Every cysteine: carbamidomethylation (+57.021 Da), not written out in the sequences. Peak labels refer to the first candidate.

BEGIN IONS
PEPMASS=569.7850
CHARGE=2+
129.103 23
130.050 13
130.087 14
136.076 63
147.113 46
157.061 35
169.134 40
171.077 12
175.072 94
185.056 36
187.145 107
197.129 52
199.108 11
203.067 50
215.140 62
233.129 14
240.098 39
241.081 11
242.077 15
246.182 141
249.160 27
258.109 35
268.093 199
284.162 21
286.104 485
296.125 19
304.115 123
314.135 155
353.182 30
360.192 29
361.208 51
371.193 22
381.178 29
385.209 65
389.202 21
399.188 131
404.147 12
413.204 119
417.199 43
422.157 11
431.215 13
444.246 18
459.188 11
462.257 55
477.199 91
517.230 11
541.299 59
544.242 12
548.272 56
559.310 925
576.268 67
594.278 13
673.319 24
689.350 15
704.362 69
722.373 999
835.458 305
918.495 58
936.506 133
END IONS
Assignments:
ion	m/z
y(1)	147.113
y(2)	246.182
y(3)	361.208
y(4)	462.257
y(5)	559.310
y(6)	722.373
y(7)	835.458
y(8)	936.506
b(2)	203.067
b(3)	304.115
b(4)	417.199
y(1)-H2O	129.103
y(1)-NH3	130.087
y(4)-H2O	444.246
y(5)-H2O	541.299
y(6)-H2O	704.362
y(8)-H2O	918.495
b(2)-H2O	185.056
b(3)-H2O	286.104
b(4)-H2O	399.188
a(2)	175.072
a(4)	389.202
internal TL-CO	187.145
internal TL-H2O	197.129
internal PT	199.108
internal TL	215.140
internal PTD-H2O	296.125
internal PTD	314.135
internal PTDV	413.204
internal YPTD	477.199
imm(Y)	136.076
Possible identities:
1. DSTLYPTDVK: 0.99
PTMs: none
Formula: C50H79N11O19
Theoretical neutral mass: 1137.5554 Da
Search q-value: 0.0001
Observed mass: 1137.555 Da
Residues whose order the peaks leave open: D1-S2

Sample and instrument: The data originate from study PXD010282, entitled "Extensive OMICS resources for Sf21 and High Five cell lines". The study covers Spodoptera frugiperda and Trichoplusia ni. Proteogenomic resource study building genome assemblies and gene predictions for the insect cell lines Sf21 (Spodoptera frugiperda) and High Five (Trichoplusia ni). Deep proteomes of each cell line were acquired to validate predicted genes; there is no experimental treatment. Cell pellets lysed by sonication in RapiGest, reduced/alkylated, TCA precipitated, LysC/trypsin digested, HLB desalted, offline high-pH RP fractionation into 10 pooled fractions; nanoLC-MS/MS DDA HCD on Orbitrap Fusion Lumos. Recorded for this sample: strain: High Five; material: cells; extract: tryptic peptides, high pH reversed-phase prefractionated; method: MaxQuant Andromeda peak list, HCD FTMS. The peptides come from proteins digested with trypsin. Peaks come from MaxQuant's processed lists, in which most multiply charged fragments are given as 1+.